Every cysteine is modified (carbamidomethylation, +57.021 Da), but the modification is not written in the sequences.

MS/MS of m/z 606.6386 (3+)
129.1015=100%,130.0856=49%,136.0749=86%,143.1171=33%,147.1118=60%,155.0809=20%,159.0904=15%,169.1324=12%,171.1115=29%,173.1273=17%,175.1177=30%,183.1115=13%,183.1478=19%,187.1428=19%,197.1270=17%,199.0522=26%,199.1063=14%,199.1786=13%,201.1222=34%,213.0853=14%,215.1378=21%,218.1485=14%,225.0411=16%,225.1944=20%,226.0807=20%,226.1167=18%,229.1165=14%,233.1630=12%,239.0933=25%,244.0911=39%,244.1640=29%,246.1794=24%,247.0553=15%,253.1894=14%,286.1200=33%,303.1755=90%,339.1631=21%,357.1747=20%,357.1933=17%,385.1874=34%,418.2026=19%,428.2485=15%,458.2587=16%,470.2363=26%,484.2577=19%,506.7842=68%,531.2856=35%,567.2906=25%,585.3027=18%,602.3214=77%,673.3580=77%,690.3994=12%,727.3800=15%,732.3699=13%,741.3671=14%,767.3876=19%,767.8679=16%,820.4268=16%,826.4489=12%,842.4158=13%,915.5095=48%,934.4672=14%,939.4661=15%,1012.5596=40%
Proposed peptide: ENLVAVEENFAALDQR (confident, 99%)
Mods: none | Elemental formula: C78H124N22O28 | Calculated mass: 1816.8955 Da | Bond coverage: 10 of 15 | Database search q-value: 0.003 | Source protein: Dynactin 2 (p50) (DCTN2, A0A671Y654) | Residues: 414-429 | Species: Sparus aurata | Precursor neutral mass: 1816.894 Da | Stretches of unproven order: E1-N2, V4-E8
Ions assigned: 175.1177 = y1+, 303.1755 = y2+, 418.2026 = y3+, 531.2856 = y4+, 602.3214 = y5+, 673.3580 = y6+, 820.4268 = y7+, 934.4672 = y8+, 244.0911 = b2+, 357.1747 = b3+, 226.0807 = b2-H2O+, 339.1631 = b3-H2O+

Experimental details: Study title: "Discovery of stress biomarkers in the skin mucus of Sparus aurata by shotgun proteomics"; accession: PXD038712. Material from Sparus aurata was analysed. Conditions of this sample: material: skin mucus; treatment: hypoxia. The digesting enzyme was trypsin. Spectra from Q Exactive.